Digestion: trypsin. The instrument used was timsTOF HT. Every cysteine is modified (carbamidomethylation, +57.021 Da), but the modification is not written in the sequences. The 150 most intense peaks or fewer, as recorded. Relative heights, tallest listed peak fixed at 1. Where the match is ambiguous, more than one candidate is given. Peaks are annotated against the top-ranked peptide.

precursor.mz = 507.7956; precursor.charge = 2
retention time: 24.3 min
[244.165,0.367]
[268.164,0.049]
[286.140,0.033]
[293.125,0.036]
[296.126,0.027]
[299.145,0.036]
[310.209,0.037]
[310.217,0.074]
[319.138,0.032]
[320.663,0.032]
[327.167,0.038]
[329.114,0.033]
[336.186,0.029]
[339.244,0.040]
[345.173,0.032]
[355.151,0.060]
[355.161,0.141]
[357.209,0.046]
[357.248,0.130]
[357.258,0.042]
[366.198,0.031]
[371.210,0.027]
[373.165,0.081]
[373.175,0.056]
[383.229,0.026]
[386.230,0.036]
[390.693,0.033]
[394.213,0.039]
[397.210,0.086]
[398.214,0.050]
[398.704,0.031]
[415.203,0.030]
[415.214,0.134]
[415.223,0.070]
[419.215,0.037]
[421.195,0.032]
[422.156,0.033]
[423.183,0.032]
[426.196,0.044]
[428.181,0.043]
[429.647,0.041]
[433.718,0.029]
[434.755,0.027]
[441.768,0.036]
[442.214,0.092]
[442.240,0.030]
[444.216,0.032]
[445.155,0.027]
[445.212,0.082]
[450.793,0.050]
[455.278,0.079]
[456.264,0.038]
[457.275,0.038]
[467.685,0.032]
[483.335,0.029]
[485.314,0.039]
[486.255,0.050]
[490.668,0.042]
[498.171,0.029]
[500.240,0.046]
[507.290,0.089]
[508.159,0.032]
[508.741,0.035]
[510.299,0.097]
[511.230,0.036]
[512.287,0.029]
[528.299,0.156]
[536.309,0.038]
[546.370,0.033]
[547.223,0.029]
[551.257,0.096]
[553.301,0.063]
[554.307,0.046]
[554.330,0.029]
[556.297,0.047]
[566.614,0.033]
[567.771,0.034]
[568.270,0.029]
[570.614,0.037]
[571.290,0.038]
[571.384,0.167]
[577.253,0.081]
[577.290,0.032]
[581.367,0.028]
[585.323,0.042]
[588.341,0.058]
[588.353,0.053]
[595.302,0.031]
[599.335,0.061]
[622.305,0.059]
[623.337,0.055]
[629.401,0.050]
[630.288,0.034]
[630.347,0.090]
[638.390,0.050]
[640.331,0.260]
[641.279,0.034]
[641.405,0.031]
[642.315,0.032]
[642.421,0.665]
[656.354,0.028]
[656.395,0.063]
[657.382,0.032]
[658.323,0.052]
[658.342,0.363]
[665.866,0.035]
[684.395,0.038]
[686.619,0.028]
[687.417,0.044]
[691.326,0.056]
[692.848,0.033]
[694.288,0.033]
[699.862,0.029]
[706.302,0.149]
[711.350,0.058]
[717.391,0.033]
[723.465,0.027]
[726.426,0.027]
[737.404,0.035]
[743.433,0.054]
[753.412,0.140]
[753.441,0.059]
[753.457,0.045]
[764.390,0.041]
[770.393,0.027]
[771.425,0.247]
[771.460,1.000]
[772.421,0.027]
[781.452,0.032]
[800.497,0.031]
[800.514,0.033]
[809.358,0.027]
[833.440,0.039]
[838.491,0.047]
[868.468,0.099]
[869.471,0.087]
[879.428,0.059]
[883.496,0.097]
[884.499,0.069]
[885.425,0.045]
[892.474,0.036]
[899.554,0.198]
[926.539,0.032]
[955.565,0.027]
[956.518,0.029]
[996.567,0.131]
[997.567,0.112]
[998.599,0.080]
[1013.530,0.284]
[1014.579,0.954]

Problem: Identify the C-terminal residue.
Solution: Residue: lysine (K).

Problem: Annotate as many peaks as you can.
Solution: y2+ (244.165) | y3+ (357.248) | y5+ (571.384) | y6+ (642.421) | y7+ (771.460) | y7++ (386.230) | y8+ (899.554) | b3+ (373.175) | b4+ (444.216) | b6+ (658.342) | b7+ (771.425) | b8+ (868.468) | y7-H2O+ (753.457) | y8-NH3++ (441.768) | b3-H2O+ (355.161) | b4-H2O+ (426.196) | b6-H2O+ (640.331) | b6-H2O++ (320.663) | b7-H2O+ (753.412) | a3+ (345.173) | a6+ (630.347) | a7+ (743.433) | prec+ (1014.579) | b8+ isotope (869.471)

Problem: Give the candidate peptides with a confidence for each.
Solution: DKEATILPK
Match confidence: 0.99